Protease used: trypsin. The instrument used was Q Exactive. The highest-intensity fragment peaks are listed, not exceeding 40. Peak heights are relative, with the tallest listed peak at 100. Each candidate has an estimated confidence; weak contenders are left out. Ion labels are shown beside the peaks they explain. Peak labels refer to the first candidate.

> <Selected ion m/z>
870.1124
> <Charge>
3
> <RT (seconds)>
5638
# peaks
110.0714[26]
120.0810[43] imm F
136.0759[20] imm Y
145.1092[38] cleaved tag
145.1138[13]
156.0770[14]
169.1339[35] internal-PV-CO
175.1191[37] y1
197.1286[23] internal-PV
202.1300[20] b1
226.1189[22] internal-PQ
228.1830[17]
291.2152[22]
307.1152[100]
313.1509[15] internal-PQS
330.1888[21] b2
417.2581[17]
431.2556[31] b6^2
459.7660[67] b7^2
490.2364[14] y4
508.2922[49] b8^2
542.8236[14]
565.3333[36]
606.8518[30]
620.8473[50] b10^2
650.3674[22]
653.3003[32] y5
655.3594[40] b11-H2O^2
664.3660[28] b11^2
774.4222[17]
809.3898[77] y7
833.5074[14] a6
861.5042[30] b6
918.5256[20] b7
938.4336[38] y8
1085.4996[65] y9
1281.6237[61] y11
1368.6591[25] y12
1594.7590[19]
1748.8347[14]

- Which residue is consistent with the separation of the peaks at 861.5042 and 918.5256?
  It works out to 57.0214, which fits glycine (G) (residue mass 57.0215).

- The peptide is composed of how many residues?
  The peptide has 22 residues.

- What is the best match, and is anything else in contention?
  1. (+144.10)-GQTTGK(+144.10)GPPQSPVFEGVYNNSR: 90%

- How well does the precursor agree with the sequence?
  The deviation from the calculated m/z of 870.1168 is -5.0 ppm.

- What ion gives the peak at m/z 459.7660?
  m/z 459.7660 = b7^2; the first 7 residues (GQTTGKG), charge 2+.

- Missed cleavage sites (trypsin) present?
  The sequence shows 1: after K6.